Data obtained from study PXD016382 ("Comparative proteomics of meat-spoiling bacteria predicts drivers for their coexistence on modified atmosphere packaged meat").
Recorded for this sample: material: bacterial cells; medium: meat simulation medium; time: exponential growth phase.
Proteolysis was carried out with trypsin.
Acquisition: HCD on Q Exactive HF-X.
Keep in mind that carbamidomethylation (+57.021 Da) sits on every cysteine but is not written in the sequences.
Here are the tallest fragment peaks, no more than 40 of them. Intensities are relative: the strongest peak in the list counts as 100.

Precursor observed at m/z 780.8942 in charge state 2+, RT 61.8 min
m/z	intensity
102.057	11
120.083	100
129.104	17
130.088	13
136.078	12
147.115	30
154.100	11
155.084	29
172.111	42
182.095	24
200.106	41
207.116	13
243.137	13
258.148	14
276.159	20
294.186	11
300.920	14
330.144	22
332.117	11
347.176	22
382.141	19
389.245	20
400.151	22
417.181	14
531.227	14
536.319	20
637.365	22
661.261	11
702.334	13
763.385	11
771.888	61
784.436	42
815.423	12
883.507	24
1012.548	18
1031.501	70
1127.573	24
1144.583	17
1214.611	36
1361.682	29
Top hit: QAFSDEVFTFLEK
Confidence: 99%
Mods: none; Molecular formula: C73H105N15O23; Calculated mass: 1559.7508 Da; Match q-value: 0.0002; Protein: Tryptophan synthase alpha chain (trpA, A0A2X0QID5); Position in protein: 177-189; Precursor neutral mass: 1559.774 Da
Peak assignments:
* 120.083 = imm. F
* 771.888 = precursor-H2O++
* 172.111 = a2
* 784.436 = y6
* 200.106 = b2
* 1214.611 = y10
* 147.115 = y1
* 1361.682 = y11
* 1127.573 = y9
* 883.507 = y7
* 182.095 = b2-H2O
* 637.365 = y5
* 347.176 = b3
* 389.245 = y3
* 276.159 = y2
* 536.319 = y4
* 1012.548 = y8
* 129.104 = y1-H2O
* 531.227 = b5-H2O
* 417.181 = b4-NH3
* 258.148 = y2-H2O
* 130.088 = y1-NH3
* 243.137 = int LE
* 661.261 = b6-NH3
* 102.057 = imm. E
Another precursor seems to contribute: ESNSISEIMNYFK (2+), giving y2 294.186, y5 702.334, y6 815.423, y8 1031.501, y9 1144.583